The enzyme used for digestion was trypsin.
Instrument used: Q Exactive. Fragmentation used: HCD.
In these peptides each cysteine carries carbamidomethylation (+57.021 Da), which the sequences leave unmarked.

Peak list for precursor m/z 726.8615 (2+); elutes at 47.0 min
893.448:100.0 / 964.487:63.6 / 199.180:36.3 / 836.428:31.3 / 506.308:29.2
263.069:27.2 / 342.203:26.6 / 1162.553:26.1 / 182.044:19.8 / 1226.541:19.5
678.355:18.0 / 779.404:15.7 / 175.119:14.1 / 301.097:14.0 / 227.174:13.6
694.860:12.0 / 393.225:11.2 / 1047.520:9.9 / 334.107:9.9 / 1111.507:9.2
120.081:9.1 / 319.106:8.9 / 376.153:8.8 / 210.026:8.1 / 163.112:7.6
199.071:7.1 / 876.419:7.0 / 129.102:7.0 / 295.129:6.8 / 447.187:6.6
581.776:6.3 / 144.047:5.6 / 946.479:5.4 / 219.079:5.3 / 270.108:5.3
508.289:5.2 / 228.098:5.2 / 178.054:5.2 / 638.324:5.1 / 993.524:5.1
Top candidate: LLDM[Oxidation]AGGTGDIAFR 0.99
Modifications: oxidation on M4; Calculated mass: 1451.7079 Da; Intensity explained: 81%; Bond coverage: 10 of 13; Residues whose order the peaks leave open: G9-D10, A12-F13
Annotation:
* 175.119 = y1
* 393.225 = y3
* 506.308 = y4
* 678.355 = y6
* 779.404 = y7
* 836.428 = y8
* 893.448 = y9
* 964.487 = y10
* 1111.507 = y11
* 1226.541 = y12
* 227.174 = b2
* 342.203 = b3
* 876.419 = y9-NH3
* 946.479 = y10-H2O
* 1047.520 = y11-CH4SO
* 1162.553 = y12-CH4SO
* 199.180 = a2
* 694.860 = parent-CH4SO^2+
* 219.079 = internal M[Oxidation]A
* 263.069 = internal DM[Oxidation]
* 334.107 = internal DM[Oxidation]A
* 376.153 = internal LDM[Oxidation]
* 447.187 = internal LDM[Oxidation]A
* 120.081 = immonium F